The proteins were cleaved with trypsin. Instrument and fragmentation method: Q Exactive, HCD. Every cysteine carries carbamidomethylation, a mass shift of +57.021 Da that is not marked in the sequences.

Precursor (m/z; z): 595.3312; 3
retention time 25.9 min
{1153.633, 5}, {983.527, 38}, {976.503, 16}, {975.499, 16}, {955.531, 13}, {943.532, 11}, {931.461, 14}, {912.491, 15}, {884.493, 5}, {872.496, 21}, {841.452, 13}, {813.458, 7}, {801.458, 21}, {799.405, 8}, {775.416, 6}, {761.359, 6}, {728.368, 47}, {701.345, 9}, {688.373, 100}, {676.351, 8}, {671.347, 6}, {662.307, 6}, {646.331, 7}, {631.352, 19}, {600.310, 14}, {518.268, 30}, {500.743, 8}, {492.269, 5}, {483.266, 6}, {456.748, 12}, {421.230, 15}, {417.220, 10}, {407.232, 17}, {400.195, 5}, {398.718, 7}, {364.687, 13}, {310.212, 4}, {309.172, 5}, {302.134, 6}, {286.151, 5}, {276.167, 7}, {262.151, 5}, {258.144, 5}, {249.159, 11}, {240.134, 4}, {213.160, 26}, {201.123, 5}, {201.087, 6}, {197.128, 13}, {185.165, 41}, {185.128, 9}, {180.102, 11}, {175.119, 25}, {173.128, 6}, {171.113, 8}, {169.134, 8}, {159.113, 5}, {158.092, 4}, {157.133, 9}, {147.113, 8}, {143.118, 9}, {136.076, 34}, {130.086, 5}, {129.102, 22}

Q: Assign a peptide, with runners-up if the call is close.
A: AGIRSDQIAAIGITNQR - 99%

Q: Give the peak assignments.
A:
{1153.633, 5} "b12", {983.527, 38} "b10", {976.503, 16} "?", {975.499, 16} "?", {955.531, 13} "a10", {943.532, 11} "y9", {931.461, 14} "?", {912.491, 15} "b9", {884.493, 5} "a9", {872.496, 21} "y8", {841.452, 13} "b8", {813.458, 7} "a8", {801.458, 21} "y7", {799.405, 8} "?", {775.416, 6} "?", {761.359, 6} "?", {728.368, 47} "b7", {701.345, 9} "?", {688.373, 100} "y6", {676.351, 8} "?", {671.347, 6} "y6-NH3", {662.307, 6} "?", {646.331, 7} "?", {631.352, 19} "y5", {600.310, 14} "b6", {518.268, 30} "y4", {500.743, 8} "?", {492.269, 5} "b10^2+", {483.266, 6} "b10-H2O^2+", {456.748, 12} "b9^2+", {421.230, 15} "b8^2+", {417.220, 10} "y3", {407.232, 17} "?", {400.195, 5} "y3-NH3", {398.718, 7} "?", {364.687, 13} "b7^2+", {310.212, 4} "?", {309.172, 5} "?", {302.134, 6} "?", {286.151, 5} "y2-NH3", {276.167, 7} "?", {262.151, 5} "?", {258.144, 5} "?", {249.159, 11} "?", {240.134, 4} "?", {213.160, 26} "?", {201.123, 5} "?", {201.087, 6} "?", {197.128, 13} "?", {185.165, 41} "?", {185.128, 9} "int(IA)", {180.102, 11} "?", {175.119, 25} "y1", {173.128, 6} "?", {171.113, 8} "int(GI)", {169.134, 8} "?", {159.113, 5} "?", {158.092, 4} "y1-NH3", {157.133, 9} "int(IA-CO)", {147.113, 8} "?", {143.118, 9} "int(GI-CO)", {136.076, 34} "?", {130.086, 5} "?", {129.102, 22} "?"

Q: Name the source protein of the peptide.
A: Glycerol kinase (glpK, B6ER09), residues 68 to 84.

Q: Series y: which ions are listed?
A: y1, y3, y4, y5, y6, y7, y8 and y9.